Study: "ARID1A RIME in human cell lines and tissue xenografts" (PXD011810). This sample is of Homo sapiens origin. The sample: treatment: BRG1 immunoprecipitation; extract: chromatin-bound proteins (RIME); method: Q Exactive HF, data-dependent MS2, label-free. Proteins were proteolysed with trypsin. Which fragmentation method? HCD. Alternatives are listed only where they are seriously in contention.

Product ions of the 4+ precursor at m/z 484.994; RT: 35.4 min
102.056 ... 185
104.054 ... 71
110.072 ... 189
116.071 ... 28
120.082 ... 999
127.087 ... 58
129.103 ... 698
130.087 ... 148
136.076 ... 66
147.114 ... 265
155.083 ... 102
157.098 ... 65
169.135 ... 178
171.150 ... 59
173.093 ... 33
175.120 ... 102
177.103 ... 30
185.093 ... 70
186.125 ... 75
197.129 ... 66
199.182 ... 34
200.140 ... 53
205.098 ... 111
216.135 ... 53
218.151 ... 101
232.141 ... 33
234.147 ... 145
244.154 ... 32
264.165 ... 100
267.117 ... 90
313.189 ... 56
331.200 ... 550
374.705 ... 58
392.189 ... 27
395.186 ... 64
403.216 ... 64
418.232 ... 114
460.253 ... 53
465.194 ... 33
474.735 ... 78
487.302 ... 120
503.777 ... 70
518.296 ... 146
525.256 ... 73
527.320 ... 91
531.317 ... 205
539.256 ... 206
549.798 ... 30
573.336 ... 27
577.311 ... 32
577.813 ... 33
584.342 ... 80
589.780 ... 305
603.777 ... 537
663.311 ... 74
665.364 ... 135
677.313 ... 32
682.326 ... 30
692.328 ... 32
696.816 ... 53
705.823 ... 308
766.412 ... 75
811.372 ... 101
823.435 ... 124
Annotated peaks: 147.114 [y1 +K]; 234.147 [y2 +S]; 331.200 [y3 +P]; 527.320 [y5 +PV]; 264.165 [y5++]; 584.342 [y6 +G]; 474.735 [b7++]; 539.256 [b8++ +E]; 603.777 [b9++ +E]; 677.313 [b10++ +F]; 705.823 [b11++ +G]; 129.103 [y1-H2O]; 130.087 [y1-NH3]; 216.135 [y2-H2O]; 313.189 [y3-H2O]; 157.098 [y3-H2O++]; 696.816 [b11-H2O++]; 127.087 [int GP-CO]; 155.083 [int GP]; 169.135 [int PV-CO]; 177.103 [int FG-CO]; 185.093 [int PS]; 197.129 [int PV]; 205.098 [int FG]; 102.056 [immonium E]; 104.054 [immonium M]; 120.082 [immonium F]
Proposed sequence: RMFRPMEEEFGPVPSK, probability 99%
Chemical formula: C86H133N23O24S2; Bond coverage: 8 of 15; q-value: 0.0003; Species: Homo sapiens